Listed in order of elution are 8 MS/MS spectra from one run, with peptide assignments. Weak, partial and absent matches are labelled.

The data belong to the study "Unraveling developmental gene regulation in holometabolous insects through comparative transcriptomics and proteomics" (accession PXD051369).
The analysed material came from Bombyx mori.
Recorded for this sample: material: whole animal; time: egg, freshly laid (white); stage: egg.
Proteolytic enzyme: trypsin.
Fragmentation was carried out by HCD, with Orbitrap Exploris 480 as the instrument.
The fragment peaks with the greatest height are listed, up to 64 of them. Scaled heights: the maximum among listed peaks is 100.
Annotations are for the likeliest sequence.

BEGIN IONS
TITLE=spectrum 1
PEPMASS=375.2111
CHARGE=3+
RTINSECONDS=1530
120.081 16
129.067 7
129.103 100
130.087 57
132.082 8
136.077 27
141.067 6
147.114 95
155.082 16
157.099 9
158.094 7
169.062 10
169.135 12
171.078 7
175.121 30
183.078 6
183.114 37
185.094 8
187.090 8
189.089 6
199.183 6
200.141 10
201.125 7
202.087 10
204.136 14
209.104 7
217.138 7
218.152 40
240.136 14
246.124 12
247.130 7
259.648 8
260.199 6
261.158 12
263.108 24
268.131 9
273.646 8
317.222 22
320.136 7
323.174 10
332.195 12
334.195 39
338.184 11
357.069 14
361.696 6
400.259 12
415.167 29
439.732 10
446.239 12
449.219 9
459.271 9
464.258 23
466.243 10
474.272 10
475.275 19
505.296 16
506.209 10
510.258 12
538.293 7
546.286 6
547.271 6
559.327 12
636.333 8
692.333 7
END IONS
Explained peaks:
147.11,y1
204.14,y2
261.16,y3
332.20,y4
446.24,y5
559.33,y6
129.10,y1-18
130.09,y1-17
439.73,y9-17^2
338.18,b3-18
546.29,b5-18
547.27,b5-17
273.65,b5-18^2
200.14,a2
Leading candidate: QVQAHLNAGGK isolated at M+1
Reliability: 90%

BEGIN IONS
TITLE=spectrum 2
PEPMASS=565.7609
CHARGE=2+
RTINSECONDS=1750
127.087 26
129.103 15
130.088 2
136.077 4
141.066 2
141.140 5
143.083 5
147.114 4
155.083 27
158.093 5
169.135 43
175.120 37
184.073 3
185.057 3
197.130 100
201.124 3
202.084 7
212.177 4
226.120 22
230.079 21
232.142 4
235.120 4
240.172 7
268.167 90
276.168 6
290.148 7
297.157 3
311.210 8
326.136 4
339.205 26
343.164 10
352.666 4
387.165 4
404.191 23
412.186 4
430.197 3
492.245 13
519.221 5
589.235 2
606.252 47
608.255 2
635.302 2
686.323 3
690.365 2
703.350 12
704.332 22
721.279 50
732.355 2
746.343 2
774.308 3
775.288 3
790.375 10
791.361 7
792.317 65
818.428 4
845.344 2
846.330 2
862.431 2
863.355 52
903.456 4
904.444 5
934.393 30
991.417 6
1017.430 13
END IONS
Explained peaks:
175.12,y1
290.15,y2
404.19,y3
519.22,y4
606.25,y5
721.28,y6
792.32,y7
863.36,y8
934.39,y9
991.42,y10
197.13,b2
268.17,b3
339.21,b4
158.09,y1-17
387.17,y3-17
774.31,y7-18
775.29,y7-17
845.34,y8-18
846.33,y8-17
169.14,a2
240.17,a3
311.21,a4
143.08,int AA
202.08,int DN-28
230.08,int DN
Leading candidate: [Delta:H(2)C(2)]-LGAAADSDNDR
Reliability: 90%

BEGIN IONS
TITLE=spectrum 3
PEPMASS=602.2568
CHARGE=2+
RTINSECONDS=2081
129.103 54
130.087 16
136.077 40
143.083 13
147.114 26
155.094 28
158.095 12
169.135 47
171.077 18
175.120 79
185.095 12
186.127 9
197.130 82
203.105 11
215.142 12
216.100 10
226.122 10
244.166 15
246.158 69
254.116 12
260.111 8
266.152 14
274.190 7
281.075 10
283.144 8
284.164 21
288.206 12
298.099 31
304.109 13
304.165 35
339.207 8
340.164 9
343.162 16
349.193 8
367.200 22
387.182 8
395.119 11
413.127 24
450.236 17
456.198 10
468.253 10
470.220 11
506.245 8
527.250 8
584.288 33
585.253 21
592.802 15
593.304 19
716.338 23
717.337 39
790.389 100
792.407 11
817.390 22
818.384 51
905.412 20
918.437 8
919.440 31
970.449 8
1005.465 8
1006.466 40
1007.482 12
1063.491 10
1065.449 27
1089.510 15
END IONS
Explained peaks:
175.12,y1
246.16,y2
790.39,y7
905.41,y8
1065.45,y9
298.10,b2
413.13,b3
158.10,y1-17
387.18,y7-17^2
395.12,b3-18
283.14,int PAN
Leading candidate: HC[Carbamidomethyl]DPANFDAR isolated at M+1
Reliability: 99%

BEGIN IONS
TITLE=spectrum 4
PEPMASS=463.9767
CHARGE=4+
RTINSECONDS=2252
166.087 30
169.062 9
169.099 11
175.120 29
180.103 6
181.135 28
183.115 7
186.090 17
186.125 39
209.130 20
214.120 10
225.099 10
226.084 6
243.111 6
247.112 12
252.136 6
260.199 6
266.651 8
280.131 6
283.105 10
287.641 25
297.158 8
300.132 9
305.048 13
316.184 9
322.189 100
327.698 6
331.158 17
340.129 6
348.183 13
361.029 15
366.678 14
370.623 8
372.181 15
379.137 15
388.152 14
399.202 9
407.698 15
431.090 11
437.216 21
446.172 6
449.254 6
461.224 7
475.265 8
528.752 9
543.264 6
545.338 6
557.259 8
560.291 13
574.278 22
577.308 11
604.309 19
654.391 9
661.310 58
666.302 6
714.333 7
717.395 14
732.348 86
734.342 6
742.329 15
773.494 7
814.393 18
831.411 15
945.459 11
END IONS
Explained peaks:
175.12,y1
322.19,y2
437.22,y3
574.28,y4
287.64,y4^2
661.31,y5
331.16,y5^2
732.35,y6
366.68,y6^2
831.41,y7
945.46,y8
247.11,b2
560.29,b4
714.33,y6-18
814.39,y7-17
407.70,y7-17^2
528.75,y9-17^2
557.26,y10-17^2
183.12,b2-64
543.26,b4-17
186.09,int GQ
186.13,int NV-28
214.12,int NV
225.10,int SH
243.11,int QN
300.13,int GQN
340.13,int SHD
399.20,int GQNV
461.22,int M[Oxidation]K[Carbamidomethyl]Q
Leading candidate: VM[Oxidation]K[Carbamidomethyl]QYGQNVASHDFR
Reliability: 65%
Lower-ranked matches: [Carbamidomethyl]-VM[Oxidation]KQYGQNVASHDFR 10%
Positional isomers that this scan does not fully resolve.

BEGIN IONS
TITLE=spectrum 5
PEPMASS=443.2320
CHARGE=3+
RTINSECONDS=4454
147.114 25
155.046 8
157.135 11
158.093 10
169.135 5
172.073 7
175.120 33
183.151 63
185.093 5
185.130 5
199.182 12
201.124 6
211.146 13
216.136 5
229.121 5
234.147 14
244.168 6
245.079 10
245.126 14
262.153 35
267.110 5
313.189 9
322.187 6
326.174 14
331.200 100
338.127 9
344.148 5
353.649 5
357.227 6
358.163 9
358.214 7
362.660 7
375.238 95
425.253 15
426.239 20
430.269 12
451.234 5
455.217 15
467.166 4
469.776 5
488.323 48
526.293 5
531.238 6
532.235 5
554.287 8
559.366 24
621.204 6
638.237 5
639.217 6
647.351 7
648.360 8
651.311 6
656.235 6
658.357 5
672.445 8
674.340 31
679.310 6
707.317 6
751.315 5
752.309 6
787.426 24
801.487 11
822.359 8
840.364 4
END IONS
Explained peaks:
175.12,y1
262.15,y2
375.24,y3
488.32,y4
672.45,y6
801.49,y7
469.78,y8^2
172.07,b2
840.36,b7
158.09,y1-17
245.13,y2-17
357.23,y3-18
358.21,y3-17
155.05,b2-17
638.24,b5-18
639.22,b5-17
751.32,b6-18
752.31,b6-17
822.36,b7-18
451.23,int HELA
Leading candidate: GNW[Dioxidation]HELAILSR
Reliability: 90%

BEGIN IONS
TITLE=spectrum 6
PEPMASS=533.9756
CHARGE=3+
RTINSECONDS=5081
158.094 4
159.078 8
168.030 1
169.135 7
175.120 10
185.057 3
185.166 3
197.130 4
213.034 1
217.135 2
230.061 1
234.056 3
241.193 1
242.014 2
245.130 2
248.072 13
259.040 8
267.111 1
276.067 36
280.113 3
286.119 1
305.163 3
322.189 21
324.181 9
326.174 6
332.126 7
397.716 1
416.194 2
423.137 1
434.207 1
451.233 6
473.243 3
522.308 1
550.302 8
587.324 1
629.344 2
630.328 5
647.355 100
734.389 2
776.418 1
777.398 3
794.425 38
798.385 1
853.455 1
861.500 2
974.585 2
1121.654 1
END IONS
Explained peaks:
175.12,y1
522.31,y4
861.50,y7
974.59,y8
1121.65,y9
158.09,y1-17
185.17,a2
Leading candidate: VLEHFLGPK[Carbamidomethyl]SFLR
Reliability: 35%

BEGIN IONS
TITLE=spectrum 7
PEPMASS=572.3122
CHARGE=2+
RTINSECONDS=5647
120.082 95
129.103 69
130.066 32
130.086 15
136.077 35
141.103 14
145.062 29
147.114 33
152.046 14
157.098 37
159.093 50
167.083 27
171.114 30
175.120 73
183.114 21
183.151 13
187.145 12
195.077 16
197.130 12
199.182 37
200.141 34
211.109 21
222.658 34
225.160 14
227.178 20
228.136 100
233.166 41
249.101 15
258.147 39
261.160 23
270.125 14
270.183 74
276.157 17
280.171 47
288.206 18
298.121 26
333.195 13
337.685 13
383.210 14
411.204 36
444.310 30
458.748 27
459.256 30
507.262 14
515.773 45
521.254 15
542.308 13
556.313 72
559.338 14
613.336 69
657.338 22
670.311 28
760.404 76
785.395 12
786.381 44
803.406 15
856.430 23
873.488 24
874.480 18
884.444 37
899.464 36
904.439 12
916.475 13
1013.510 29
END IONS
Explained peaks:
175.12,y1
288.21,y2
444.31,y3
559.34,y4
280.17,y4^2
337.69,y5^2
803.41,y6
458.75,y7^2
515.77,y8^2
228.14,b2
856.43,b7
542.31,y4-17
657.34,y5-17
785.40,y6-18
786.38,y6-17
899.46,y7-17
1013.51,y8-17
507.26,y8-17^2
211.11,b2-17
200.14,a2
Leading candidate: INIEDDRIR
Reliability: 99%

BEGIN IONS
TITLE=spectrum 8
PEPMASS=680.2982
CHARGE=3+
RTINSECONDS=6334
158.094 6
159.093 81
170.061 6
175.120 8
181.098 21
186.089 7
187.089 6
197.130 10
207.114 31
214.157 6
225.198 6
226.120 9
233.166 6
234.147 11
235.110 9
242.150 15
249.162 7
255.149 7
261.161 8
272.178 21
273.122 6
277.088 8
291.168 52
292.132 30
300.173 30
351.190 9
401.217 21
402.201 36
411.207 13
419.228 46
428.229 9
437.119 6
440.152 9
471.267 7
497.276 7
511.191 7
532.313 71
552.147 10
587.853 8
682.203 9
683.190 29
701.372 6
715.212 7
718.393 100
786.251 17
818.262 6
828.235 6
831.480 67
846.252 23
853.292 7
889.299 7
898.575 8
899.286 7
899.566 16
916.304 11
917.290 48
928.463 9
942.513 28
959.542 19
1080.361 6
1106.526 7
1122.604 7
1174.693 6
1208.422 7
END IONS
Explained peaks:
234.15,y2
291.17,y3
419.23,y4
532.31,y5
718.39,y6
831.48,y7
959.54,y8
1122.60,y9
683.19,b5
846.25,b6
917.29,b7
1080.36,b8
1208.42,b9
401.22,y4-18
402.20,y4-17
701.37,y6-17
351.19,y6-17^2
942.51,y8-17
471.27,y8-18^2
828.24,b6-18
853.29,b7-64
899.29,b7-18
818.26,a6
889.30,a7
158.09,int QG-28
186.09,int QG
207.11,int YA-28
214.16,int QL-28
235.11,int YA
242.15,int QL
272.18,int LW-28
273.12,int QGS
292.13,int YQ
300.17,int LW
159.09,imm W
Leading candidate: M[Oxidation]N[Deamidated]C[Carbamidomethyl]MEYAYQLWLQGSK
Reliability: 55%
Lower-ranked matches: MN[Deamidated]C[Carbamidomethyl]M[Oxidation]EYAYQLWLQGSK 40%
Positional isomers that this scan does not fully resolve.